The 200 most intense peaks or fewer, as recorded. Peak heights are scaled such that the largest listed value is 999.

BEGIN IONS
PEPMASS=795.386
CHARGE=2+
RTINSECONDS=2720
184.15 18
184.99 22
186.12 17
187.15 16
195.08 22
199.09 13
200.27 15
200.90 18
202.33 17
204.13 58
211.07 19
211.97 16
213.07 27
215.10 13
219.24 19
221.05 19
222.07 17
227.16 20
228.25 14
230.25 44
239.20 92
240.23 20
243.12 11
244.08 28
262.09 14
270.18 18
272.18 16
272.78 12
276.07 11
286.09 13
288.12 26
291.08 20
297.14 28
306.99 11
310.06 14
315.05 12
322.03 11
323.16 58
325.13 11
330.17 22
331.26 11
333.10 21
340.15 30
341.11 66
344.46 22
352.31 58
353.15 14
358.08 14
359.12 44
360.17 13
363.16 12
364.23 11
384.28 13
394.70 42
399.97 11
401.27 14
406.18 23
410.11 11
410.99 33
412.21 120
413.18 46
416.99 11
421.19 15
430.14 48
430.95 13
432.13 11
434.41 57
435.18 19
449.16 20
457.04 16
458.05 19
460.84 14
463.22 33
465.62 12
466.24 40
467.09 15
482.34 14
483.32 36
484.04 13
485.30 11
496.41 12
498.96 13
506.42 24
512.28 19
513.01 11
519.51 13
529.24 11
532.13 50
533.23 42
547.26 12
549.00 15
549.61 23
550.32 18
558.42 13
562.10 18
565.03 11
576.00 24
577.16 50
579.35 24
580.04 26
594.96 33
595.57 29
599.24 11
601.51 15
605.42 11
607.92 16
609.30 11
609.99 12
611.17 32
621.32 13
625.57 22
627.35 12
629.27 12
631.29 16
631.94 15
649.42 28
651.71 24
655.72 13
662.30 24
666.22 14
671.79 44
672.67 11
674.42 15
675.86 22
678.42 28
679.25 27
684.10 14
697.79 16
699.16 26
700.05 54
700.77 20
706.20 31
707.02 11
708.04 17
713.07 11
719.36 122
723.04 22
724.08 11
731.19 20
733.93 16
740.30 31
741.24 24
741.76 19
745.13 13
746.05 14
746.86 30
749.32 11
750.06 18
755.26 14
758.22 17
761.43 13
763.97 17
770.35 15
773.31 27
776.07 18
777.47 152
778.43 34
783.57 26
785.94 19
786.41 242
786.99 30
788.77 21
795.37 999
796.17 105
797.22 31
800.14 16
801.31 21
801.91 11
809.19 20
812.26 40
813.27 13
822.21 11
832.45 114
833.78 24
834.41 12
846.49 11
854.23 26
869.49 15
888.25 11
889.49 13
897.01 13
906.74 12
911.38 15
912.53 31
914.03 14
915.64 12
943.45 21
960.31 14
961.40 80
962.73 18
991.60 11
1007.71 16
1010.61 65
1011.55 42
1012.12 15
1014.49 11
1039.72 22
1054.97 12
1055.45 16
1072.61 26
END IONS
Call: QTQAAEELGEVTEGK
Est. probability: 99%
Other candidates: n/a
Share of listed intensity explained: 20%
Protein: Apolipoprotein B receptor (Apobr, Q8VBT6)
Protein positions: 40-54
Protein's organism: Mus musculus
Neutral mass: 1588.757 Da
Order not fixed by the main ion series: Q1-T2, A4-E6, E10-V11, G14-K15
Interpreted peaks:
mz,ion
204.13,y2+
213.07,b2-NH3+
230.25,b2+
330.17,a3+
333.10,y3+
340.15,b3-H2O+
341.11,b3-NH3+
358.08,b3+
412.21,b4-NH3+
413.18,b4-NH3+ iso1
434.41,y4+
483.32,b5-NH3+
611.17,b6-H2O+
629.27,b6+
662.30,y6+
719.36,y7+
740.30,b7-H2O+
786.41,precursor-H2O++
832.45,y8+
961.40,y9+

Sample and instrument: Taxon: Mus musculus. Sample details: material: oncogene-expressing (E1A, HRas G12V) mouse embryonic fibroblasts; genotype: control shRNA (Renilla); medium: DMEM with 10% FBS. Protein cleavage by trypsin. The peptide ions were fragmented by HCD; the mass spectrometer was Orbitrap Eclipse. Fragment masses are of low resolution, good to about 0.5 m/z.